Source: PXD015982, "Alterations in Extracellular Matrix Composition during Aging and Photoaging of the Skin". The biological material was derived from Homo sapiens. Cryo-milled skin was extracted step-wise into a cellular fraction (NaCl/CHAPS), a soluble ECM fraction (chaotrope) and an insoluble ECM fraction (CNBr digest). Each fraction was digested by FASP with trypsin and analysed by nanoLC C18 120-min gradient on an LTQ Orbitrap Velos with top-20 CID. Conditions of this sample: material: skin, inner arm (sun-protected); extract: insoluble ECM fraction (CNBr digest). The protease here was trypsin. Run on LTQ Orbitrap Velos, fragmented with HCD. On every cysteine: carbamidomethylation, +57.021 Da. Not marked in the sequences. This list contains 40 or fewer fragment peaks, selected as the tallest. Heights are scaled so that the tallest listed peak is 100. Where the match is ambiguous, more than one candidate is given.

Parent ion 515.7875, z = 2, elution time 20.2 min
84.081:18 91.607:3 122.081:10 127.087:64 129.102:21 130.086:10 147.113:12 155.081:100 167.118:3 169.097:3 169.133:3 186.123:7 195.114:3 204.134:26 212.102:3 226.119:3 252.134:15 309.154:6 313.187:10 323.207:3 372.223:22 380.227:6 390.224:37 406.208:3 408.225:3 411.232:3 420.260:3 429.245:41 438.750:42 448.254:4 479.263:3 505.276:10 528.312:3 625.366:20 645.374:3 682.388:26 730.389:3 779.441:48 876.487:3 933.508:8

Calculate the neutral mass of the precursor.
Computed: 1029.560 Da. Method: (m/z − 1.00728) × 2.

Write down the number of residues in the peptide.
It has 12 residues.

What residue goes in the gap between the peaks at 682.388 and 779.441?
Here the gap is 97.053, a match for proline (P) with its residue mass of 97.053.

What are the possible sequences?
PGPPGPVGPAGK
Match probability: 99%

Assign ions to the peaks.
y1 (147.11); y2 (204.13); y4 (372.22); y5 (429.25); y6 (528.31); y7 (625.37); y7(2+) (313.19); y8 (682.39); y9 (779.44); y9(2+) (390.22); y10 (876.49); y10(2+) (438.75); y11 (933.51); b2 (155.08); b3 (252.13); b5 (406.21); y1-H2O (129.10); y1-NH3 (130.09); y2-H2O (186.12); a2 (127.09); int(PP-CO) (167.12); int(PA) (169.10); int(PP) (195.11); int(GPA) (226.12); int(GPPG) (309.15); int(PGPVG) (408.23); int(PPGPV) (448.25); int(PVGPAG) (479.26); int(PPGPVG) (505.28); immonium K-NH3 (84.08)

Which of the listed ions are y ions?
y1, y2, y4, y5, y6, y7, y8, y9, y10 and y11.

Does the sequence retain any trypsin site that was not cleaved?
Zero missed sites.

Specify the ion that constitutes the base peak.
The peak at m/z 155.081 belongs to b2, i.e. the first 2 residues (PG), charge 1+.